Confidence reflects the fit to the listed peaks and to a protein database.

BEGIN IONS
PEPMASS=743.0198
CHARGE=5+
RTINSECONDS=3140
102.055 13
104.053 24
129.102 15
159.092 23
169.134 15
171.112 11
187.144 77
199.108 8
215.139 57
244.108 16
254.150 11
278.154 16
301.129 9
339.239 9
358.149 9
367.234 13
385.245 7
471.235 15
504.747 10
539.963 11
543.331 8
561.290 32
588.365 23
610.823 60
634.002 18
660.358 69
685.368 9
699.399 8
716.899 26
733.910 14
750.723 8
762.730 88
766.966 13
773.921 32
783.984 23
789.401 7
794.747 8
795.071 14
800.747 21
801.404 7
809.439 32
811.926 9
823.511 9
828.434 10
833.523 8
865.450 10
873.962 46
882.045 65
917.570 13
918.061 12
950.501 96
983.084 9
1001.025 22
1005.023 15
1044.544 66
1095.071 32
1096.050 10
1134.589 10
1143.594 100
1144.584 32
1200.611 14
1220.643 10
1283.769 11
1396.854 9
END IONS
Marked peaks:
  1283.769 y11
  1396.854 y12 +I
  783.984 y14^2+ +GI
  833.523 y15^2+ +V
  882.045 y16^2+ +P
  588.365 y16^3+
  917.570 y17^2+ +A
  983.084 y18^2+ +M
  171.112 b2 +AV
  504.747 b9^2+
  561.290 b10^2+ +L
  1220.643 b11 +V
  610.823 b11^2+
  660.358 b12^2+ +V
  716.899 b13^2+ +L
  773.921 b14^2+ +N
  809.439 b15^2+ +A
  539.963 b15^3+
  873.962 b16^2+ +E
  865.450 b16-NH3^2+
  254.150 internal-PVG
  367.234 internal-PVGI
  102.055 E immonium
  104.053 M immonium
Best candidate: AVSNRHIDDLVVLNAEMAPVGIIDLQDLARLKLV
How sure: 90%
Elemental formula: C164H280N46O49S; Mass error: +2.0 ppm; Intensity explained: 38%; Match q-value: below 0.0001; Organism: Akkermansia muciniphila; Observed mass: 3710.063 Da

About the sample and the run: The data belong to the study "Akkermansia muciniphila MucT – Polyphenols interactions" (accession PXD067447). organism=Akkermansia muciniphila ATCC BAA-835. Recorded for this sample: strain: MucT (ATCC BAA-835); material: cells; medium: basal medium; treatment: vehicle control; time: 21 h. The proteins underwent trypsin digestion. Note that the data were acquired on Orbitrap Exploris 480 with HCD fragmentation.